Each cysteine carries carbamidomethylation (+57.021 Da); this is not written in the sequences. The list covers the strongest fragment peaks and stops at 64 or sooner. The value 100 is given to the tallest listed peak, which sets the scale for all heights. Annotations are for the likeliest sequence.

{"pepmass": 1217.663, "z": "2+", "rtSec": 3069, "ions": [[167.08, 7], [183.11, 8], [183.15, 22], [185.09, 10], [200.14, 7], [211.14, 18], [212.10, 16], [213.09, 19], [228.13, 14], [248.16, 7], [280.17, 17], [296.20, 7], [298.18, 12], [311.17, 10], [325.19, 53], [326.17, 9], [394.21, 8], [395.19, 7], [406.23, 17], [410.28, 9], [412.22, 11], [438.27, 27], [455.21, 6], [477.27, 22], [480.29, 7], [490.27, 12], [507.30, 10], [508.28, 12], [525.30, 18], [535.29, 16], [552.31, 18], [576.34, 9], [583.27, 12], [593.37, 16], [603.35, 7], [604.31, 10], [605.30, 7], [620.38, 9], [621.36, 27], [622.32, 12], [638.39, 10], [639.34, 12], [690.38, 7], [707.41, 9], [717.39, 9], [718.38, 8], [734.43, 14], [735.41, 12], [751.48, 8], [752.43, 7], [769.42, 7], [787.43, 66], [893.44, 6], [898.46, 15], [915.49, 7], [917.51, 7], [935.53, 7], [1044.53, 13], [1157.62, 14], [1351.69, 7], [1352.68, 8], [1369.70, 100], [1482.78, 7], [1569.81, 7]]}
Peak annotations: 248.16 = y2 +TK; 406.23 = y4 +SA; 477.27 = y5 +A; 576.34 = y6 +V; 690.38 = y7 +N; 787.43 = y8 +P; 915.49 = y9 +Q; 1044.53 = y10 +E; 1157.62 = y11 +I; 1369.70 = y13 +PD; 1482.78 = y14 +I; 1569.81 = y15 +S; 638.39 = b6; 751.48 = b7 +L; 769.42 = y8-H2O; 898.46 = y9-NH3; 1351.69 = y13-H2O; 296.20 = b3-H2O; 620.38 = b6-H2O; 621.36 = b6-NH3; 935.53 = b9-NH3; 167.08 = int(SP-H2O); 183.15 = int(PL-CO); 185.09 = int(SP); 200.14 = int(LN-CO); 211.14 = int(PL); 212.10 = int(PN); 213.09 = int(PD); 228.13 = int(LN); 280.17 = int(LSP-H2O); 298.18 = int(LSP); 311.17 = int(PNV); 325.19 = int(PLN); 326.17 = int(IPD); 412.22 = int(SPLN); 438.27 = int(PLNL); 455.21 = int(PDIE); 552.31 = int(PLNLN); 583.27 = int(PDIEQ); 639.34 = int(PLNLNS); 1352.68 = y13-H2O 13C
Rank 1: ILSPLNLNSIPDIEQPNVASATK (0.95)
Modified residues: none | Formula: C107H180N28O36 | Monoisotopic mass: 2433.3115 Da | Matched intensity: 75% | Bonds covered: 14 of 22 | Taxon: Homo sapiens | Precursor neutral mass: 2433.311 Da

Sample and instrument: The origin of the sample is Homo sapiens. Precursor fragmentation: HCD.